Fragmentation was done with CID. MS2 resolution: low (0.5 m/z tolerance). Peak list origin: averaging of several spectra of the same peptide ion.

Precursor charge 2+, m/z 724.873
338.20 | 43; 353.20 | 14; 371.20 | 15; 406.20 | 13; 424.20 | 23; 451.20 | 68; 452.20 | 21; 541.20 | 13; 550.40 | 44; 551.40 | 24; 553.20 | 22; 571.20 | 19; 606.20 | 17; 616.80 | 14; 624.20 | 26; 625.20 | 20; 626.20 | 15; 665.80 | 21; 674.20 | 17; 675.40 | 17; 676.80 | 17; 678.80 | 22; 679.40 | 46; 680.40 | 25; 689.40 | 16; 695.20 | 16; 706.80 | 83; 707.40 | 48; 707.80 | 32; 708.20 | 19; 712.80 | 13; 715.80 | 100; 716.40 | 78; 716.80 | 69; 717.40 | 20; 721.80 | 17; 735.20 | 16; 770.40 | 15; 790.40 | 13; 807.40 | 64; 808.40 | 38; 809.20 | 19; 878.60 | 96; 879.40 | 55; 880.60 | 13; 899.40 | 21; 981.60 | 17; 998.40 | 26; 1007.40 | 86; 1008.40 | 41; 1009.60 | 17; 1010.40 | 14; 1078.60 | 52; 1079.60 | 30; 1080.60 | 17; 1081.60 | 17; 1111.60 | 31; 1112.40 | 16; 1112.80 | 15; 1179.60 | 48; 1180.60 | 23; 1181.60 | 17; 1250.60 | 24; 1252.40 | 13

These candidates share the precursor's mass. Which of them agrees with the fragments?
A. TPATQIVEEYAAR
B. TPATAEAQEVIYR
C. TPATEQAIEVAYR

Answer: B
Matched b and y ion counts: 6 for A, 18 for B and 8 for C.

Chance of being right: 99%
Peak labels: 338.20 = y2 | 451.20 = y3 | 550.40 = y4 | 679.40 = y5 | 807.40 = y6 | 878.60 = y7 | 1007.40 = y8 | 1078.60 = y9 | 1179.60 = y10 | 1250.60 = y11 | 371.20 = b4 | 571.20 = b6 | 770.40 = b8 | 899.40 = b9 | 998.40 = b10 | 1111.60 = b11 | 790.40 = y6-17 | 353.20 = b4-18 | 424.20 = b5-18 | 553.20 = b6-18 | 715.80 = parent-18^2 | 452.20 = y3 iso1 | 680.40 = y5 iso1 | 808.40 = y6 iso1 | 879.40 = y7 iso1 | 1008.40 = y8 iso1 | 1079.60 = y9 iso1 | 1112.40 = b11 iso1 | 1180.60 = y10 iso1